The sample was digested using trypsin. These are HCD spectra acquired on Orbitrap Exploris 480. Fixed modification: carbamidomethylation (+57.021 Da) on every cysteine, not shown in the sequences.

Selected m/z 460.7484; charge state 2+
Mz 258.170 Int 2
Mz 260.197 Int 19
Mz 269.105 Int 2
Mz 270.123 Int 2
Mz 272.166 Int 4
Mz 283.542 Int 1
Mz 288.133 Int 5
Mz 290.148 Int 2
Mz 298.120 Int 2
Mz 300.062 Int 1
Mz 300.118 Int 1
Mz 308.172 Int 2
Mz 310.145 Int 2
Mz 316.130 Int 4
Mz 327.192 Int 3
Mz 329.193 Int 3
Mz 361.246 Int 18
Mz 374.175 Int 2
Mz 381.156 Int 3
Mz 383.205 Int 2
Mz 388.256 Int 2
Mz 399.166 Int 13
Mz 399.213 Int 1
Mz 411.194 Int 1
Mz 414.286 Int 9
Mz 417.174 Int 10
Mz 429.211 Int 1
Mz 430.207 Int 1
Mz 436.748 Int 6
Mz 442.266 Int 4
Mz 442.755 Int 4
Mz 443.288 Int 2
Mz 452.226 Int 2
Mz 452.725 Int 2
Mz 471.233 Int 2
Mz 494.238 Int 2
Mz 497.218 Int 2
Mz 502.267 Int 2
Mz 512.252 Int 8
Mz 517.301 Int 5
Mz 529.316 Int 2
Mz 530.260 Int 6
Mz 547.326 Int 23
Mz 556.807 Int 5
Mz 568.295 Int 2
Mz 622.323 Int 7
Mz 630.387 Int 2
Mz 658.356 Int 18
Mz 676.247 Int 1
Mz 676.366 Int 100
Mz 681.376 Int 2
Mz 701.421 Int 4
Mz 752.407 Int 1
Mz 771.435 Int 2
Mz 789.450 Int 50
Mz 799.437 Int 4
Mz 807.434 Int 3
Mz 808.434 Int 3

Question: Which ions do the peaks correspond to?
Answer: y2 at 260.197 | y3 at 361.246 | y4 at 547.326 | y5 at 676.366 | y6 at 789.450 | b3 at 374.175 | y4-H2O at 529.316 | y5-H2O at 658.356 | y6-H2O at 771.435 | WT-H2O internal at 270.123 | WT internal at 288.133 | EW-H2O internal at 298.120 | EW internal at 316.130 | EWT-H2O internal at 399.166 | EWT internal at 417.174 | IEW internal at 429.211 | IEWT internal at 530.260

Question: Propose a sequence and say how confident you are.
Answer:
1. MIEWTLK - 0.99
Likely interfering peptide: GIHYPIALEGALK/3 at m/z 461.27, with b3 at 308.172 | y4 at 388.256 | b4 at 471.233 | y5 at 517.301 | y6 at 630.387 | b6 at 681.376 | y7 at 701.421 | b7 at 752.407